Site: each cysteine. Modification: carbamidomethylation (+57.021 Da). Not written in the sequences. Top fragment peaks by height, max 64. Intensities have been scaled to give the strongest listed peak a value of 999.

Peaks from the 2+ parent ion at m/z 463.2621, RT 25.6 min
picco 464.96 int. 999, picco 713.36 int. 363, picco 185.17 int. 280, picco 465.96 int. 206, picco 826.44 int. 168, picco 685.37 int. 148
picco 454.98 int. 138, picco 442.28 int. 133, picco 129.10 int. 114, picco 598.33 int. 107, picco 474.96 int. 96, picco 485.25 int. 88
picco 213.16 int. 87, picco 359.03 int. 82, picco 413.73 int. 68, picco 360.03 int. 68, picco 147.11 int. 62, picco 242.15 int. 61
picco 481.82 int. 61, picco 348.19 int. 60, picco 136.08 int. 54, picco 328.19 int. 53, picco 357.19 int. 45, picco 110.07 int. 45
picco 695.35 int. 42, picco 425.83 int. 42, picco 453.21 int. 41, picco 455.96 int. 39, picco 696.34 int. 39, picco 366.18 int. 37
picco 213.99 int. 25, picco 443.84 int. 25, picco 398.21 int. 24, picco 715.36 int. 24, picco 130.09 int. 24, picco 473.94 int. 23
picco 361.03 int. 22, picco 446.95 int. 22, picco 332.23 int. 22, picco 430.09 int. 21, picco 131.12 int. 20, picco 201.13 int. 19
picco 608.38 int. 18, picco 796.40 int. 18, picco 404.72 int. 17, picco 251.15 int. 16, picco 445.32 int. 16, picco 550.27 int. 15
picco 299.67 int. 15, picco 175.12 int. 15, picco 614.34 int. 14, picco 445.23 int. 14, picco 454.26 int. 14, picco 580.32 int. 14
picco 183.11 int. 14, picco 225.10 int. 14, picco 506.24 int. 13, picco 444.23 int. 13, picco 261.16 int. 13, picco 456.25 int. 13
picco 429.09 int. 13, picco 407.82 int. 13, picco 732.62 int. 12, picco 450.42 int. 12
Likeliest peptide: VLDLHSNK
Conf.: 99%
Modifications: none; Elemental formula: C40H68N12O13; Bond coverage: 7 of 7; Observed mass: 924.510 Da; Order not shown by the fragments: none
Fragment ions:
| m/z | ion |
|---|---|
| 147.11 | y1 |
| 261.16 | y2 |
| 348.19 | y3 |
| 485.25 | y4 |
| 598.33 | y5 |
| 299.67 | y5^2 |
| 713.36 | y6 |
| 357.19 | y6^2 |
| 826.44 | y7 |
| 413.73 | y7^2 |
| 213.16 | b2 |
| 328.19 | b3 |
| 129.10 | y1-H2O |
| 130.09 | y1-NH3 |
| 580.32 | y5-H2O |
| 695.35 | y6-H2O |
| 696.34 | y6-NH3 |
| 404.72 | y7-H2O^2 |
| 185.17 | a2 |
| 454.26 | precursor-H2O^2 |
| 366.18 | internal DLH |
| 453.21 | internal DLHS |
| 110.07 | imm. H |

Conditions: The sample derives from Homo sapiens. The peptides come from proteins digested with trypsin. The peptide ions were fragmented by HCD.